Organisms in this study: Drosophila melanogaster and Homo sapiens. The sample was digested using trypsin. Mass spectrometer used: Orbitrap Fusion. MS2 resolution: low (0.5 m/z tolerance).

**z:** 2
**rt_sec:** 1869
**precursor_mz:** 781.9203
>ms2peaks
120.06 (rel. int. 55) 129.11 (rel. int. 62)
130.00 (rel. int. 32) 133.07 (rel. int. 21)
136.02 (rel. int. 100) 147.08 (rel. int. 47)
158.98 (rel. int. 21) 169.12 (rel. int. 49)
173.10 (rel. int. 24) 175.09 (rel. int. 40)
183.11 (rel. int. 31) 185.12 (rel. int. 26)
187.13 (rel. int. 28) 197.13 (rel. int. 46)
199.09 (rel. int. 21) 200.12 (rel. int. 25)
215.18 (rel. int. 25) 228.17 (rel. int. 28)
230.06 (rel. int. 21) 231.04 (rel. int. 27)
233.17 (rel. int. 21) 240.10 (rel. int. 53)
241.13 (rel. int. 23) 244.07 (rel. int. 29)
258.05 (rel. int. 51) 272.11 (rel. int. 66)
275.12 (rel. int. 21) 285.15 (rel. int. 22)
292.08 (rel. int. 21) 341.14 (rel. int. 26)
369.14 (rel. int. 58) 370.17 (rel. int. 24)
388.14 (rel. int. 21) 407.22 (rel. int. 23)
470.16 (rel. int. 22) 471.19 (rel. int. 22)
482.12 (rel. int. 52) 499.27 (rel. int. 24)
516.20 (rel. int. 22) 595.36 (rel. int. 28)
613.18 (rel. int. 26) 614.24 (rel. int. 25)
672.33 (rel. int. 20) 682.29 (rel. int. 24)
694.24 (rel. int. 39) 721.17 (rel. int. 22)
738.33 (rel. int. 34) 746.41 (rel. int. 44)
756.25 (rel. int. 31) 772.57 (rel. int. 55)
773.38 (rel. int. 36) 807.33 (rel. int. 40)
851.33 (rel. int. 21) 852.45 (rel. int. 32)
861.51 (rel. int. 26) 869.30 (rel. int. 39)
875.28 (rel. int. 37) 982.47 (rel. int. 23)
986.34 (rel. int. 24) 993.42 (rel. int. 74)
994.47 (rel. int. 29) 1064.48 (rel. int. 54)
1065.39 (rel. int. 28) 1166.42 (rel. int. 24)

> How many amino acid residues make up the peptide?
13 amino acid residues.

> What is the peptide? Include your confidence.
QEQLAWIVSYAVR
P(correct): 99%

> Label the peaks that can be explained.
y1: 175.09
y6: 694.24
y7: 807.33
y8: 993.42
y9: 1064.48
b2: 258.05
b4: 499.27
b6: 756.25
b7: 869.30
b4-NH3: 482.12
b7-H2O: 851.33
a2: 230.06
a4: 471.19
p-H2O^2: 772.57
Imm-Y: 136.02
Imm-W: 158.98
y8 M+1: 994.47
y9 M+1: 1065.39

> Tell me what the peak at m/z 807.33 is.
Peak m/z 807.33 -> y7: the last 7 residues (IVSYAVR), charge 1+.

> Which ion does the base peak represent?
The identity of the m/z 136.02 peak is Imm-Y: the immonium ion of tyrosine.

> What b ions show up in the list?
b2, b4, b6 and b7.

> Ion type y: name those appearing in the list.
y1, y6, y7, y8 and y9.